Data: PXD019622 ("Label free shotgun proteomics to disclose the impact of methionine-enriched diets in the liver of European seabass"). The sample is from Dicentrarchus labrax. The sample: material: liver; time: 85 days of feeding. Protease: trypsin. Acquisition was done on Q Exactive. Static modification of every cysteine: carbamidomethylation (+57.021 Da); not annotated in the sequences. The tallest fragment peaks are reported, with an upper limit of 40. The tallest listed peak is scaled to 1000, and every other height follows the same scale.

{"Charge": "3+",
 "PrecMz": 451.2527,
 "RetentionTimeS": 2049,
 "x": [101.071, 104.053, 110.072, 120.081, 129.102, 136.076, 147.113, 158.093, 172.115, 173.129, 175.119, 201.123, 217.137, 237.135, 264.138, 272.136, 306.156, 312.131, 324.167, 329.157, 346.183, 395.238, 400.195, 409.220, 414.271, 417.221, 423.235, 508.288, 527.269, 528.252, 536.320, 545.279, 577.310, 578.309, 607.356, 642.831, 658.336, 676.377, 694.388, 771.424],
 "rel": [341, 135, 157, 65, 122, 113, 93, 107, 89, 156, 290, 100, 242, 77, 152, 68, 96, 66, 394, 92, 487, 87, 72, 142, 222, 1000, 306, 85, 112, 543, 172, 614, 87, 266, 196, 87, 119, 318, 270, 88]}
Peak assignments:
- 101.07: immonium Q
- 110.07: immonium H
- 158.09: y1-NH3
- 173.13: SL-CO internal
- 175.12: y1
- 201.12: SL internal
- 237.14: HV internal
- 272.14: y2-NH3
- 306.16: b3-H2O
- 324.17: b3
- 329.16: y3-NH3
- 346.18: y3
- 395.24: b8-H2O(2+)
- 400.20: y4-NH3
- 417.22: y4
- 423.24: b4
- 528.25: y5-NH3
- 536.32: b5
- 545.28: y5
- 607.36: b6
- 676.38: b7-H2O
- 694.39: b7
Peptide call: VSHVLASLQAGNR (99%)
Elemental formula: C57H98N20O18 | Calculated mass: 1350.7368 Da | Precursor mass error: -0.4 ppm | Matched intensity: 72% | Backbone bonds with an ion: 9 of 12 | Precursor neutral mass: 1350.736 Da | Stretches of unproven order: V1-H3, G11-N12